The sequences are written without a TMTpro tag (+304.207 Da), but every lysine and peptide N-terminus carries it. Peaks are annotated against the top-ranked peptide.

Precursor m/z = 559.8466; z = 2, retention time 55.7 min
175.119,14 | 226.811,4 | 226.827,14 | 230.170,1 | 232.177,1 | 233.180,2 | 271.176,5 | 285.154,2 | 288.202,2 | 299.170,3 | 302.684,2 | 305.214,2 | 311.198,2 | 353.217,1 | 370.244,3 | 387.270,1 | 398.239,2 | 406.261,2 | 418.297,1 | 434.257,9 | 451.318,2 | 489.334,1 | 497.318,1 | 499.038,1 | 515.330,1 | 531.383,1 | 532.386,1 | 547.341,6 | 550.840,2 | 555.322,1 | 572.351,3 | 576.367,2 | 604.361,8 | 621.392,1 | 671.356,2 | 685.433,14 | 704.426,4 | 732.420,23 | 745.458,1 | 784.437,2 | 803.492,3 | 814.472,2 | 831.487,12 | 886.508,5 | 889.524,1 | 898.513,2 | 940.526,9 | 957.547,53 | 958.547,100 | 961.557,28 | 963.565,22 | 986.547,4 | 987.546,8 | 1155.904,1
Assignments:
y1	175.119
y2-NH3	271.176
int. GQV	285.154
y2	288.202
int. IGQ	299.170
cleaved tag	305.214
y3-NH3	370.244
y3	387.270
int. IGQV	398.239
a1	406.261
b1	434.257
y4-H2O	497.318
y4	515.330
b2	547.341
prec-H2O(2+)	550.840
y5-NH3	555.322
y5	572.351
a3	576.367
b3	604.361
y6	685.433
a4	704.426
b4	732.420
a5	803.492
b5	831.487
Proposed sequence: EIGQVLR - near certain
PTMs: only the fixed ones; Formula: C43[13C]7H88N12[15N]2O14; Monoisotopic mass: 1117.6780 Da; Mass error: +0.6 ppm; Intensity explained: 31%; Bonds covered: 6 of 6; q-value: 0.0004; Protein match: RNA polymerase sigma factor (fliA, Q6MI54); Taxon: Bdellovibrio bacteriovorus

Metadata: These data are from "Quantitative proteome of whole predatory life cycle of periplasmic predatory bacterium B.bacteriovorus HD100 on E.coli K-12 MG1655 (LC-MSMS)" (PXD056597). Origin (species): Bdellovibrio bacteriovorus HD100. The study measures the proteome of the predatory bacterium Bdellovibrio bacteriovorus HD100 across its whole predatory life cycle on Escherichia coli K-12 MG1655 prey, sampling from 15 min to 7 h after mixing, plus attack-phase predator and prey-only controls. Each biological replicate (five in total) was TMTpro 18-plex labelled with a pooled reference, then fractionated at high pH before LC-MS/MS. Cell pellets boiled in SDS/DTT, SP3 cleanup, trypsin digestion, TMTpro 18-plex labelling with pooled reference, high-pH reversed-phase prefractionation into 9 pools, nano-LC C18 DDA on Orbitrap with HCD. Recorded for this sample: strain: HD100 and K-12 MG1655; material: cell pellet; genotype: wild type; medium: Ca/HEPES buffer. Enzyme: trypsin. The experiment used Orbitrap Fusion Lumos as its mass spectrometer.